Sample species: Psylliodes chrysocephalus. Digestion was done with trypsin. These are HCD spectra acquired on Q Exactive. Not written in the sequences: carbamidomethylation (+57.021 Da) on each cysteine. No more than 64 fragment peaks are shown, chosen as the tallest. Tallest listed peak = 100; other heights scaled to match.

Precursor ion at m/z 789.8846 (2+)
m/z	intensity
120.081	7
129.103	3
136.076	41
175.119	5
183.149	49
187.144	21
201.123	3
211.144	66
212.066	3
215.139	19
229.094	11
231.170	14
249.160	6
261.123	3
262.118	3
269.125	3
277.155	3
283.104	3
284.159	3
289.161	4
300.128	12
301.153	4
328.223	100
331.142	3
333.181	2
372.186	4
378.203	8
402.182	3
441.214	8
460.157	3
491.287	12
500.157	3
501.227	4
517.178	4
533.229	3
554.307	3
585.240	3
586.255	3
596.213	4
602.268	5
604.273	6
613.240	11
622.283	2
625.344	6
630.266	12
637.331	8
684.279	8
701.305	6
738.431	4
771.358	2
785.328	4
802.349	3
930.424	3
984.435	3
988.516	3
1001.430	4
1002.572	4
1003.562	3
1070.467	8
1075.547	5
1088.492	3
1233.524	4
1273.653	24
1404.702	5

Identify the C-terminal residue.
Valine (V).

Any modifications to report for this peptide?
None to report.

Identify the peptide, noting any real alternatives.
NNACGIATQASYPLV
Confidence: confident

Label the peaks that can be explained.
231.17 -> y2, 328.22 -> y3, 491.29 -> y4, 229.09 -> b2, 300.13 -> b3, 460.16 -> b4, 517.18 -> b5, 630.27 -> b6, 701.31 -> b7, 802.35 -> b8, 930.42 -> b9, 1001.43 -> b10, 1088.49 -> b11, 212.07 -> b2-NH3, 283.10 -> b3-NH3, 500.16 -> b5-NH3, 613.24 -> b6-NH3, 684.28 -> b7-NH3, 785.33 -> b8-NH3, 984.44 -> b10-NH3, 1070.47 -> b11-H2O, 1233.52 -> b12-H2O, 602.27 -> a6, 183.15 -> PL-CO internal, 211.14 -> PL internal, 261.12 -> YP internal, 301.15 -> ATQ internal, 331.14 -> CGI internal, 372.19 -> ATQA internal, 402.18 -> ACGI internal, 136.08 -> immonium Y